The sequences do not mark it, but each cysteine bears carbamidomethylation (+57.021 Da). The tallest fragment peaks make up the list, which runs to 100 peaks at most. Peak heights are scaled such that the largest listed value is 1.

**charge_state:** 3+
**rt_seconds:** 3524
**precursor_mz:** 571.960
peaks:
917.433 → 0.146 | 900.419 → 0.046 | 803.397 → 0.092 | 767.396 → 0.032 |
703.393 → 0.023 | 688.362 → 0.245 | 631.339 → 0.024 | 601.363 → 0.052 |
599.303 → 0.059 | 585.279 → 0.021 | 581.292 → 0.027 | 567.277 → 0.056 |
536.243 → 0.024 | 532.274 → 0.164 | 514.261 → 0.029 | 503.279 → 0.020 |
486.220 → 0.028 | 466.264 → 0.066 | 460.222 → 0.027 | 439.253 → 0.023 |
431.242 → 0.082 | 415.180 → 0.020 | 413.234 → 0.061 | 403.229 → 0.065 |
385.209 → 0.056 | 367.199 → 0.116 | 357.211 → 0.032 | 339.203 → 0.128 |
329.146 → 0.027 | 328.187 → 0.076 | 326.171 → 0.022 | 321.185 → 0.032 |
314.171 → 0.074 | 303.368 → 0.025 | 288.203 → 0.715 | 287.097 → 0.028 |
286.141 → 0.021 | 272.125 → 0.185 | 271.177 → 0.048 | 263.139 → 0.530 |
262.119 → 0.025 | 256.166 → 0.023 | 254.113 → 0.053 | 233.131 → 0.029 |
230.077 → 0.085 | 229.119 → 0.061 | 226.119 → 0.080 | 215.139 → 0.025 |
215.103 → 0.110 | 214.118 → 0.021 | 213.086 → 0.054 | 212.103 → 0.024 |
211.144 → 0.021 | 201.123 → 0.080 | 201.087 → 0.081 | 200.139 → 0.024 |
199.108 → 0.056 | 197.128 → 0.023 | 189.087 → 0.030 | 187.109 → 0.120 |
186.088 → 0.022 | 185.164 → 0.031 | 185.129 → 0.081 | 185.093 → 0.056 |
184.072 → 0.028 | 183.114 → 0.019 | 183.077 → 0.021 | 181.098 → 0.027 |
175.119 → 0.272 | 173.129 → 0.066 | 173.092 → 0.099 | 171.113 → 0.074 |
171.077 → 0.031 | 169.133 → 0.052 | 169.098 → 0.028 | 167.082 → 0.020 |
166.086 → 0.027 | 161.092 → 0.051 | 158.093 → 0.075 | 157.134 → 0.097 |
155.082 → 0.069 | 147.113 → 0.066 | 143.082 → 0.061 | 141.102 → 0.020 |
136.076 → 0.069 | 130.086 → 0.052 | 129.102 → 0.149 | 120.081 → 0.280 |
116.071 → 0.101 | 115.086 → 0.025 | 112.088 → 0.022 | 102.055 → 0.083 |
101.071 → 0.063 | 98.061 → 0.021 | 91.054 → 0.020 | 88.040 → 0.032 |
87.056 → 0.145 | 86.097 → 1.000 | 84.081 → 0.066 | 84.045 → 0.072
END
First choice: EAALVDVVNDGVEDLR
Est. probability: 0.99
PTMs: none; Monoisotopic mass: 1712.8581 Da; Explained intensity: 61%; Bond coverage: 12 of 15; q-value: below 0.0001; Source protein: glutathione transferase (GSTP1, A0ABI7Z468); Neutral mass: 1712.858 Da
Interpreted peaks: 84.045 -> immonium E-H2O | 86.097 -> immonium L/I | 87.056 -> immonium N | 88.040 -> immonium D | 102.055 -> a(1) | 112.088 -> immonium R-NH3 | 115.086 -> internal AA-CO | 143.082 -> internal AA | 157.134 -> internal AL-CO | 158.093 -> y(1)-NH3 | 173.092 -> a(2) | 175.119 -> y(1) | 183.077 -> b(2)-H2O | 185.129 -> internal AL | 187.109 -> internal VD-CO | 201.087 -> b(2) | 201.123 -> internal VE-CO | 214.118 -> internal VN | 215.103 -> internal VD | 229.119 -> internal VE | 230.077 -> internal ND | 254.113 -> b(3)-H2O | 256.166 -> internal AAL | 271.177 -> y(2)-NH3 | 272.125 -> b(3) | 286.141 -> internal GVE | 287.097 -> internal NDG | 288.203 -> y(2) | 314.171 -> internal VDV | 328.187 -> internal LVD | 329.146 -> internal VND | 357.211 -> a(4) | 367.199 -> b(4)-H2O | 385.209 -> b(4) | 403.229 -> y(3) | 466.264 -> b(5)-H2O | 514.261 -> y(4)-H2O | 532.274 -> y(4) | 581.292 -> b(6)-H2O | 599.303 -> b(6) | 631.339 -> y(5) | 688.362 -> y(6) | 803.397 -> y(7) | 917.433 -> y(8)

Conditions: Sample species: Felis catus. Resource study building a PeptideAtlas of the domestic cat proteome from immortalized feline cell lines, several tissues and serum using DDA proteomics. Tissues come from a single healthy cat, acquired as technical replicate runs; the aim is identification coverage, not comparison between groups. The proteins underwent trypsin digestion. Fragmentation was carried out by HCD, with Q Exactive HF as the instrument.